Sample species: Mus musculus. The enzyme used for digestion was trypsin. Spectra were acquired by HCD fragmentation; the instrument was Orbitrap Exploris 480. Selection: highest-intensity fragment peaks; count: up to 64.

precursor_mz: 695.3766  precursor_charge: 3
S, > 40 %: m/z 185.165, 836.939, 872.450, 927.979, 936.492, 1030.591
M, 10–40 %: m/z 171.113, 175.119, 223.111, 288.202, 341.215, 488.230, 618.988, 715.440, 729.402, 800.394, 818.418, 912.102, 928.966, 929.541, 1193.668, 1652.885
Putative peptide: LVQASEELLREHYVELR
Posterior probability: 90%
Monoisotopic mass: 2083.1062 Da
Mass error: +0.8 ppm
Explained intensity: 55%
Bonds covered: 5 of 16
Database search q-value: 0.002
Neutral mass: 2083.108 Da
Labelled peaks: 175.119 (y1) | 185.165 (a2) | 288.202 (y2) | 341.215 (b3) | 836.939 (y13²⁺) | 872.450 (y14²⁺) | 927.979 (y15-NH3²⁺) | 936.492 (y15²⁺)